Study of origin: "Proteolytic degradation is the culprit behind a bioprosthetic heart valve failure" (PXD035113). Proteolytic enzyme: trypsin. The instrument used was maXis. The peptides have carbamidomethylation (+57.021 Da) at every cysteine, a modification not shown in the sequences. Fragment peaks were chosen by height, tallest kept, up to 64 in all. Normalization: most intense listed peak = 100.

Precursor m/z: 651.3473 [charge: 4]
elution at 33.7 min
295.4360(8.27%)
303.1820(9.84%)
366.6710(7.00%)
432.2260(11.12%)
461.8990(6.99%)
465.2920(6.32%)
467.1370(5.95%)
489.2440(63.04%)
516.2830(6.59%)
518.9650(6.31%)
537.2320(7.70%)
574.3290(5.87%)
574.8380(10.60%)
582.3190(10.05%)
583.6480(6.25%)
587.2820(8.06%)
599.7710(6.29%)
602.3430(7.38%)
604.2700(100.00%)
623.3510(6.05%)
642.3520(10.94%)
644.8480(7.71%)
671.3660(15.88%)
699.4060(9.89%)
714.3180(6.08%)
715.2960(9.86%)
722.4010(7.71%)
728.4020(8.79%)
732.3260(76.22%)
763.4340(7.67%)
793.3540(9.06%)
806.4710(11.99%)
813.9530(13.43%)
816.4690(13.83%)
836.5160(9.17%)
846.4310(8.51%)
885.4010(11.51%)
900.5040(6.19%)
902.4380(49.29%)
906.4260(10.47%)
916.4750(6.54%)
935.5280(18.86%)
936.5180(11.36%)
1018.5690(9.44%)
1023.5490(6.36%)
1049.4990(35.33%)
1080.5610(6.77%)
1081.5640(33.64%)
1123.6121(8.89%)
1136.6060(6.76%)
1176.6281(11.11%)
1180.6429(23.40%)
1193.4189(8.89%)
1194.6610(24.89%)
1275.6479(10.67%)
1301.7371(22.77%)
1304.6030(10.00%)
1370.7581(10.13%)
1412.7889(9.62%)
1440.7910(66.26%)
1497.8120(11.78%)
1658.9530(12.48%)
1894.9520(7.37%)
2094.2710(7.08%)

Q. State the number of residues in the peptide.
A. It contains 23 residues.

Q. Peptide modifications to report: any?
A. Negative.

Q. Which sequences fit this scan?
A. FLYGKKVEGTAFVIFGIQDGEQR
How sure: confident, 99%

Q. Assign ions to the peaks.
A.
  604.27 y5
  732.33 y6
  1440.79 b13
  489.24 y4
  902.44 y8
  1049.50 y9
  1081.56 y20-NH3++
  1194.66 b11
  671.37 b12++
  885.40 y8-NH3
  432.23 y3
  1176.63 b11-H2O
  715.30 y6-NH3
  303.18 y2
  836.52 b7
  1123.61 b10
  366.67 y6++
  714.32 y6-H2O

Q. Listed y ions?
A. y2, y3, y4, y5, y6, y8 and y9.

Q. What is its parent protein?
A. Complement C3 (C3, P01024), residues 259 to 281.

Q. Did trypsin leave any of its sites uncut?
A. Yes, 2: after K5 and K6.

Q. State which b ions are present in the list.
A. b7, b10, b11, b12 and b13.